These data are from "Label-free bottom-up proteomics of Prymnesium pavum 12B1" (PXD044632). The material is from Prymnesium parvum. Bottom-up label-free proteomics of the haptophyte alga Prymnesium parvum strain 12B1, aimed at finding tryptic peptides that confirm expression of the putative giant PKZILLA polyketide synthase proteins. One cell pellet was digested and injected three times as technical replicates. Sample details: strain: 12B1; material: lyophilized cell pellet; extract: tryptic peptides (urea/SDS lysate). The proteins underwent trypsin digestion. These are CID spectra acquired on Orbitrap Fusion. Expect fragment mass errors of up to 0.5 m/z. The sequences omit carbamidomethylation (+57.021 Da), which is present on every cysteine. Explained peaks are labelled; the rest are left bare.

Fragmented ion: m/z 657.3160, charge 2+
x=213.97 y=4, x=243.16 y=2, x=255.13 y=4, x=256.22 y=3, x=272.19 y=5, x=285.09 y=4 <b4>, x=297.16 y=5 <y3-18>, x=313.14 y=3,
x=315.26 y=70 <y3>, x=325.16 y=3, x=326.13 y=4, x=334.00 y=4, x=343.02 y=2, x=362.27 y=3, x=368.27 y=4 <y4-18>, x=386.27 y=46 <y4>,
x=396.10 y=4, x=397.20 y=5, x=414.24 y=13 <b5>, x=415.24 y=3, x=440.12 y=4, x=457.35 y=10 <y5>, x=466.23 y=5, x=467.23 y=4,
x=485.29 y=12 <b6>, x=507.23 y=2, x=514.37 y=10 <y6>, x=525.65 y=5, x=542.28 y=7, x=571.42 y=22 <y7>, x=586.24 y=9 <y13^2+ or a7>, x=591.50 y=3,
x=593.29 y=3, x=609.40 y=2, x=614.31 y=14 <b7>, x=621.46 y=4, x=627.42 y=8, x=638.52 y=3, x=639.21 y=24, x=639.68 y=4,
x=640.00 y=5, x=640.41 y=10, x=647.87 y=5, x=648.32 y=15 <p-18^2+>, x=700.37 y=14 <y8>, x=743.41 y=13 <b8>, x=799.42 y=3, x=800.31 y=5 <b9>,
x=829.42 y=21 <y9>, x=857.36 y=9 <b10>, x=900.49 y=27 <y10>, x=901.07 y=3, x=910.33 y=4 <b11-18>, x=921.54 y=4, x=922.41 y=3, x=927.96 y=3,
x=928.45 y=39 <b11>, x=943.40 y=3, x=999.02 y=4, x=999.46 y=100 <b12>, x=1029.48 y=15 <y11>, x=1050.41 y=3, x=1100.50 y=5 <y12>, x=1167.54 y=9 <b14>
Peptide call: AAAAEAEEGGAAPAK (almost certain)
Modifications: none
Theoretical neutral mass: 1312.6259 Da
Mass error: -6.4 ppm
Intensity explained: 74%
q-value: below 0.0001
Protein's organism: Prymnesium parvum
Order taken from the database: P13-A14